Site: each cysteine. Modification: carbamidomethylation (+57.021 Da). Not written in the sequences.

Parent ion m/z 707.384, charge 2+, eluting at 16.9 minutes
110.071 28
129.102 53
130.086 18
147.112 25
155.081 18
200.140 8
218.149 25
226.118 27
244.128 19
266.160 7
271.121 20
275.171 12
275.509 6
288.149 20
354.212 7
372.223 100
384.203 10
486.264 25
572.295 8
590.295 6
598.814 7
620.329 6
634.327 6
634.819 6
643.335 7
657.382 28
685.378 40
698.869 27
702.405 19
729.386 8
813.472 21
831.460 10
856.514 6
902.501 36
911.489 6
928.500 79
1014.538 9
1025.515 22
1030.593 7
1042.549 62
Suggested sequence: MRLNGIKDNPGAK [high]
Elemental formula: C59H104N20O18S
Intensity explained: 82%
Cleavages seen: 9 of 12
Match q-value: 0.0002
Observed mass: 1412.753 Da
Order not fixed by the main ion series: M1-R2, L3-G5
Marked peaks: 372.223 -> y4, 928.500 -> b8, 1042.549 -> b9, 129.102 -> y1-H2O, 685.378 -> b6, 657.382 -> a6, 698.869 -> parent-NH3^2, 226.118 -> int PGA, 218.149 -> y2, 147.112 -> y1, 486.264 -> y5, 1025.515 -> b9-NH3, 813.472 -> b7, 271.121 -> b2-NH3, 288.149 -> b2, 244.128 -> int KD, 130.086 -> y1-NH3, 155.081 -> int PG, 275.171 -> y3, 384.203 -> b3-NH3, 729.386 -> y7, 572.295 -> b5, 200.140 -> y2-H2O, 354.212 -> y4-H2O, 598.814 -> b11^2, 590.295 -> b11-NH3^2, 634.327 -> b12^2

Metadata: Sample source (organism): Hyphomicrobium sp. MC8b. Recorded for this sample: strain: MC8b; material: cells; medium: mineral minimal medium; time: exponential phase; genome: PRJEB40967. The peptides result from digestion with trypsin. Analysis was carried out on Q Exactive HF.